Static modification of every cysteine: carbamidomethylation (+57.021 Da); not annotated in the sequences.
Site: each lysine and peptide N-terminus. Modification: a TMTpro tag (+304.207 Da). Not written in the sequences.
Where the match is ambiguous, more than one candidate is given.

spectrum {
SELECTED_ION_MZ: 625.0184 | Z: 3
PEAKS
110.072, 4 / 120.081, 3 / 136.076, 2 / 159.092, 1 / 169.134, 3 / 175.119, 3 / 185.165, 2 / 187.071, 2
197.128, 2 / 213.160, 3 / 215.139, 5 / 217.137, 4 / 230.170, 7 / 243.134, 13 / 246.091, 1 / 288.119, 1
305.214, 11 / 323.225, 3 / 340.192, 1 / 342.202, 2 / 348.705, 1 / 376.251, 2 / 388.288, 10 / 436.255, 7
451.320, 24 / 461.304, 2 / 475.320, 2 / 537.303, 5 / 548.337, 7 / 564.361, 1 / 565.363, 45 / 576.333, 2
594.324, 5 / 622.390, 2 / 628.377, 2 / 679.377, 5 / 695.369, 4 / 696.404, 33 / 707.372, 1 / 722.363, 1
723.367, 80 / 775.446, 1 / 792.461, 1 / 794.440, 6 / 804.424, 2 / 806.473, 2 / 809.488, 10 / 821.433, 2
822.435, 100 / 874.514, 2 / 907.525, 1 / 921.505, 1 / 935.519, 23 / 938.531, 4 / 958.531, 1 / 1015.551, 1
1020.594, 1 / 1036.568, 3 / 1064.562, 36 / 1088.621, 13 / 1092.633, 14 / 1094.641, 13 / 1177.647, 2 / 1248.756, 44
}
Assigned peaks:
- y1+ +K, 451.320
- y2+ +N, 565.363
- y3+ +M, 696.404
- y3++, 348.705
- y4+ +I, 809.488
- y5+ +E, 938.531
- b1+ +M, 436.255
- b2+ +T, 537.303
- b3+ +G, 594.324
- b4+ +E, 723.367
- b5+ +V, 822.435
- b6+ +L, 935.519
- b7+ +E, 1064.562
- b8+ +I, 1177.647
- y2-NH3+, 548.337
- y3-NH3+, 679.377
- y3-NH3++, 340.192
- y4-NH3+, 792.461
- y5-NH3+, 921.505
- b5-H2O+, 804.424
- a4+, 695.369
- a5+, 794.440
- a6+, 907.525
- a7+, 1036.568
- internal VL-CO, 185.165
- internal GE, 187.071
- internal VL, 213.160
- internal LE-CO, 215.139
- internal LE, 243.134
- internal MN, 246.091
- internal TGE, 288.119
- internal EVL, 342.202
- whole tag, 305.214
Peptide call: MTGEVLEIMNK [99%]
Chemical formula: C69[13C]14H143N15[15N]4O24S2
Calculated mass: 1872.0346 Da
Mass error: -0.6 ppm
Share of listed intensity explained: 74%
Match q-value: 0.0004
Protein match: Flotillin (FLOT1, A0A9F2RB87)
Position in protein: 393-403
Taxon: Python bivittatus
Residues whose order the peaks leave open: none

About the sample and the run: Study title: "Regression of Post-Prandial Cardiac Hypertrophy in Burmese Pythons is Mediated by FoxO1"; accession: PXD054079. Sample: Python bivittatus. Sample details: material: heart ventricle tissue; mixed: pooled feeding timepoints (TMT multiplex). Digestion of the proteins employed trypsin. The instrument was Q Exactive HF-X. The software merged each recognised isotope cluster into one peak at charge 1.